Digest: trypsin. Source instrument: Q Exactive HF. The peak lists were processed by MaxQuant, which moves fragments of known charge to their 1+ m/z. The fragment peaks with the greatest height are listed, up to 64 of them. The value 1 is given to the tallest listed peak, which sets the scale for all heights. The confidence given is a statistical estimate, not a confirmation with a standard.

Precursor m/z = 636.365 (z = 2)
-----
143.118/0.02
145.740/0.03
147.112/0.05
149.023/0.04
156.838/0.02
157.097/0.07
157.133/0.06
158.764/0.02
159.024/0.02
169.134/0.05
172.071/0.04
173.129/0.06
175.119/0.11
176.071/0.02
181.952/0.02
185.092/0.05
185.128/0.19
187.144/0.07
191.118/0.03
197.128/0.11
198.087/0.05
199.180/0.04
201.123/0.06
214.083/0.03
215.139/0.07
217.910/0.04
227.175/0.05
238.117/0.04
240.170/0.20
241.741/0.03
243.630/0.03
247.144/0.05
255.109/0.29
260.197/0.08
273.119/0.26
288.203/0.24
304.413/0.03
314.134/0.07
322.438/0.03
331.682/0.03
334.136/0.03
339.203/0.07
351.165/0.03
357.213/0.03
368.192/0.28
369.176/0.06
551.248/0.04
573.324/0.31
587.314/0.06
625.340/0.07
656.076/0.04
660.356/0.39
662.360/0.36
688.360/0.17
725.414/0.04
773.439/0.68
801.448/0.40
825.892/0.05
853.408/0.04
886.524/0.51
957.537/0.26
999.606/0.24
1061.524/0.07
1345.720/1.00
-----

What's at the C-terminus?
K = lysine.

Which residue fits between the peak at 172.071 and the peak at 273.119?
The gap comes to 101.048. The residue that fits is threonine (T), residue mass 101.048.

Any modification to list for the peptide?
No, none to report.

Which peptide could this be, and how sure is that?
1) NGTLILSPTDIK: confident, 99%

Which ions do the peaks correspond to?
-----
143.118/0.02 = none
145.740/0.03 = none
147.112/0.05 = y1
149.023/0.04 = none
156.838/0.02 = none
157.097/0.07 = int SP-CO
157.133/0.06 = none
158.764/0.02 = none
159.024/0.02 = none
169.134/0.05 = none
172.071/0.04 = b2
173.129/0.06 = int LS-CO
175.119/0.11 = none
176.071/0.02 = none
181.952/0.02 = none
185.092/0.05 = int SP
185.128/0.19 = none
187.144/0.07 = int TL-CO
191.118/0.03 = none
197.128/0.11 = int TL-H2O
198.087/0.05 = none
199.180/0.04 = int LI-CO
201.123/0.06 = int LS
214.083/0.03 = none
215.139/0.07 = int TL
217.910/0.04 = none
227.175/0.05 = int LI
238.117/0.04 = none
240.170/0.20 = none
241.741/0.03 = none
243.630/0.03 = none
247.144/0.05 = none
255.109/0.29 = b3-H2O
260.197/0.08 = y2
273.119/0.26 = b3
288.203/0.24 = none
304.413/0.03 = none
314.134/0.07 = int PTD
322.438/0.03 = none
331.682/0.03 = none
334.136/0.03 = none
339.203/0.07 = none
351.165/0.03 = none
357.213/0.03 = y3-H2O
368.192/0.28 = b4-H2O
369.176/0.06 = b4-NH3
551.248/0.04 = none
573.324/0.31 = y5
587.314/0.06 = none
625.340/0.07 = none
656.076/0.04 = none
660.356/0.39 = y6
662.360/0.36 = none
688.360/0.17 = none
725.414/0.04 = none
773.439/0.68 = y7
801.448/0.40 = none
825.892/0.05 = none
853.408/0.04 = none
886.524/0.51 = y8
957.537/0.26 = none
999.606/0.24 = y9
1061.524/0.07 = none
1345.720/1.00 = none
-----

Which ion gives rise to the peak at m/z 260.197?
m/z 260.197 = y2; the last 2 residues (IK), charge 1+.

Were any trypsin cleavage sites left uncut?
The peptide contains none.

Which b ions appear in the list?
b2 and b3.

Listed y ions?
y1, y2, y5, y6, y7, y8 and y9.